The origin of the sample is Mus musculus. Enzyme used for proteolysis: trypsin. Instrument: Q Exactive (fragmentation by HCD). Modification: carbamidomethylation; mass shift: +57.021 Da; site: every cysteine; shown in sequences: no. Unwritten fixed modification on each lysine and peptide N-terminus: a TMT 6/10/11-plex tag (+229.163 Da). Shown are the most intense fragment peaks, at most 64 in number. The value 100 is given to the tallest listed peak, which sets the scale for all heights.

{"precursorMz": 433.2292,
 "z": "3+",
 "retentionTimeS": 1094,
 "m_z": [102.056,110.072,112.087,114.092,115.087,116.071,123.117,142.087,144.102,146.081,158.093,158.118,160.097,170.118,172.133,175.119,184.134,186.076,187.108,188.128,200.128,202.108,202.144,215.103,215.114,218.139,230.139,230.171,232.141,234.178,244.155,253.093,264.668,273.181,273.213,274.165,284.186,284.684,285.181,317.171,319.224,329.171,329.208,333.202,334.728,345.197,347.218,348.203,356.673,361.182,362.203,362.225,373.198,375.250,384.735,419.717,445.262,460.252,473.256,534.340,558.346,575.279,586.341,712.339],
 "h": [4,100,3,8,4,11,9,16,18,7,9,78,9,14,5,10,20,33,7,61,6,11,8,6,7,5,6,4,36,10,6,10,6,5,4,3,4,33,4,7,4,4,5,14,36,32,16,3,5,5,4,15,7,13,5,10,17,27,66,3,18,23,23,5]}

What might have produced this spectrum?
DQIHDVEGR (99%)

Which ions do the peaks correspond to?
102.056: imm(E)
110.072: imm(H)
112.087: imm(R-NH3)
158.093: y1-NH3+
175.119: y1+
187.108: int. DV-CO
215.103: int. DV
215.114: y2-NH3+
230.171: tag ion
232.141: y2+
253.093: int. HD
345.197: b1+
356.673: y6++
361.182: y3+
362.203: b4++
419.717: b5++
445.262: a2+
460.252: y4+
473.256: b2+
558.346: a3+
575.279: y5+
586.341: b3+
712.339: y6+